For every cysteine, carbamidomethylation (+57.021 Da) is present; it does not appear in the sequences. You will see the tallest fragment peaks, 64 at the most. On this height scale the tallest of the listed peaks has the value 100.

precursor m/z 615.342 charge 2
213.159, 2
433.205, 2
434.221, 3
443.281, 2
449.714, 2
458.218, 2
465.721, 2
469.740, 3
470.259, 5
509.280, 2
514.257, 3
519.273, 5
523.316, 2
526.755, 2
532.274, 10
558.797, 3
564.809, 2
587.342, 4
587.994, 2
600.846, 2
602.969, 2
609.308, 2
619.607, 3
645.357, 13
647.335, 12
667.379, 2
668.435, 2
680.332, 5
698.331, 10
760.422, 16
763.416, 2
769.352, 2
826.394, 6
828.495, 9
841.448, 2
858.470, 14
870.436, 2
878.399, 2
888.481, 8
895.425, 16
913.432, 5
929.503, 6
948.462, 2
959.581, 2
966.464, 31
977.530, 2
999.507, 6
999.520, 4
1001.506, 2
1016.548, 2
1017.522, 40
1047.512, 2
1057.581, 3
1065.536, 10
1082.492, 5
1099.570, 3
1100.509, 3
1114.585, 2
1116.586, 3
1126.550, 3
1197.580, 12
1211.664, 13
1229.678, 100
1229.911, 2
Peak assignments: y(3) +EER (433.205), y(4) +K[hydroxyisobutyryl] (647.335), y(5) +L (760.422), y(6) +Q (888.481), y(7) +E (1017.522), y(8) +V (1116.586), y(8) 2+ (558.797), b(2) +LV (213.159), b(4) +EQ (470.259), y(7)-H2O (999.507), y(8)-NH3 (1099.570), b(8)-H2O 2+ (519.273), prec (1229.678)
Likeliest peptide: LVEQLK[hydroxyisobutyryl]EER - fairly high, 90%
Mods: hydroxyisobutyrylation on K6; Elemental formula: C53H92N14O19; Calculated mass: 1228.6663 Da; Intensity explained: 45%; Backbone bonds with an ion: 6 of 8; From protein: Luc7-like protein 3 (Luc7l3, Q5SUF2); Location: 161-169; Species: Mus musculus; Precursor neutral mass: 1228.669 Da

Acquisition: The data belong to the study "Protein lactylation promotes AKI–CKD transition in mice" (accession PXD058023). Biological source: Mus musculus. Sample conditions: material: kidney. Enzymatic digestion was performed using trypsin. Instrument of acquisition: timsTOF Pro. Multiply charged fragments may be listed at their singly charged m/z, since the data were charge-deconvoluted.